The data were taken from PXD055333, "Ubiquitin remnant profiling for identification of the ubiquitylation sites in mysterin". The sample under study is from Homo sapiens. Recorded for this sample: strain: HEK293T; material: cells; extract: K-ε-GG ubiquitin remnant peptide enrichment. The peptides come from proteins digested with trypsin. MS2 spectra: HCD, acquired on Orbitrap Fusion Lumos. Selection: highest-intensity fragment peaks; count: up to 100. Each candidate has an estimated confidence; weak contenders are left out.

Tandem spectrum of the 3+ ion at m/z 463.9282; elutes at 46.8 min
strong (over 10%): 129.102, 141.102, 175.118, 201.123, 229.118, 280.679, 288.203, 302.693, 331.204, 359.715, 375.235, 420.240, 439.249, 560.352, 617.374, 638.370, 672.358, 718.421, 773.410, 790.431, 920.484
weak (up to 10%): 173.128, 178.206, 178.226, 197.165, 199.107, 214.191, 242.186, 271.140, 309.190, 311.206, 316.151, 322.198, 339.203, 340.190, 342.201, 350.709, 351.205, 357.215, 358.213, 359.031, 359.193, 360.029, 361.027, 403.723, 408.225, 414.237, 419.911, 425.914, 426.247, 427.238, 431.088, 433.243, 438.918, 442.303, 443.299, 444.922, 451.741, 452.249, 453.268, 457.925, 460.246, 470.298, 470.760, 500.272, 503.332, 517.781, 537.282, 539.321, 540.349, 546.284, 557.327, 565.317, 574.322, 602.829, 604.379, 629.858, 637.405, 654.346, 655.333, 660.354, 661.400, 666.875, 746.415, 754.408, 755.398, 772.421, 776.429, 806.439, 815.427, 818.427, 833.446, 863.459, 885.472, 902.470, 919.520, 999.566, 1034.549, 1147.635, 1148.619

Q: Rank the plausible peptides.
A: KLDLSDTK[+114.0429]SIR
How sure: 99%
Not ruled out: nothing close

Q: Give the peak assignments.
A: 173.128 -> LS-CO internal, 175.118 -> y1, 201.123 -> LS internal, 214.191 -> a2, 229.118 -> LD internal, 242.186 -> b2, 288.203 -> y2, 309.190 -> y4++, 316.151 -> DLS internal, 339.203 -> b3-H2O, 340.190 -> b3-NH3, 342.201 -> LDL internal, 350.709 -> y5-H2O++, 351.205 -> y5-NH3++, 357.215 -> b3, 358.213 -> y3-NH3, 359.715 -> y5++, 375.235 -> y3, 408.225 -> y6-H2O++, 442.303 -> a4, 451.741 -> y7-H2O++, 453.268 -> b4-NH3, 457.925 -> precursor-H2O+++, 470.298 -> b4, 539.321 -> b5-H2O, 557.327 -> b5, 617.374 -> y4, 654.346 -> b6-H2O, 655.333 -> b6-NH3, 672.358 -> b6, 718.421 -> y5, 755.398 -> b7-H2O, 773.410 -> b7, 833.446 -> y6, 902.470 -> y7-H2O, 920.484 -> y7

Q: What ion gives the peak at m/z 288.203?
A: m/z 288.203 corresponds to y2, i.e. the last 2 residues (IR), charge 1+.

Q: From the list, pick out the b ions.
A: b2, b3, b4, b5, b6 and b7.

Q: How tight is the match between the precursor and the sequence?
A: That is an error of +0.3 ppm, since the calculated m/z is 463.9281.